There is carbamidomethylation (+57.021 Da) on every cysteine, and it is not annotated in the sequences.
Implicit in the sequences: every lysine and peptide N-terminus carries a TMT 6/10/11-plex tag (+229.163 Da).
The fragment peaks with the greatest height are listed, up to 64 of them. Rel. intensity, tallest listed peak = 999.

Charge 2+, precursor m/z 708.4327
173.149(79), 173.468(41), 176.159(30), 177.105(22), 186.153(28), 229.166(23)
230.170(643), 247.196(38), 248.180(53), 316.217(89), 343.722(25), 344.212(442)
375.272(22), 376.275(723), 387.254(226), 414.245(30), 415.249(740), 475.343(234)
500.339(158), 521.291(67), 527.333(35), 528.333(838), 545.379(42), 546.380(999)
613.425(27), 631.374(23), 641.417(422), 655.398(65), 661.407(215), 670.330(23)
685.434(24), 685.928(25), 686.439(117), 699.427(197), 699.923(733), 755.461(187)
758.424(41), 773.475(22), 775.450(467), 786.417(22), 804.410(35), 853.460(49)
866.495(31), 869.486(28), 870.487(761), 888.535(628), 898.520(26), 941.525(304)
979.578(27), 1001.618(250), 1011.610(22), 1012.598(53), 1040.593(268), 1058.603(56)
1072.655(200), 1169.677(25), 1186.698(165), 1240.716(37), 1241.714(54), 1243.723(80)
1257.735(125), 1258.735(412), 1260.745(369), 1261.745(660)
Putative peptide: NAILNDAVK - 0.99
Molecular formula: C57[13C]8H112N14[15N]2O18; Precursor error: -2.9 ppm; Explained intensity: 77%; Bond coverage: 8 of 8; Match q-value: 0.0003; Order taken from the database: none
Explained peaks:
ion	m/z
y1	376.275
y2	475.343
y3	546.380
y4	661.407
y5	775.450
y6	888.535
y7	1001.618
y8	1072.655
b1	344.212
b2	415.249
b3	528.333
b4	641.417
b5	755.461
b6	870.487
b7	941.525
b8	1040.593
y5-17	758.424
b6-17	853.460
a1	316.217
a2	387.254
a3	500.339
a4	613.425
a8	1012.598
p-18^2	699.427
p-17^2	699.923
intact tag	230.170

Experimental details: Sample from Thermochaetoides thermophila. Conditions of this sample: strain: CGMCC 3.17990; material: mycelium; medium: CCM medium; time: 3 days growth; temperature: 30, 50 and 55 °C mixed in one TMT set; fraction: 6. Protease for the digest: trypsin. MS instrument: Q Exactive Plus | fragmentation: HCD.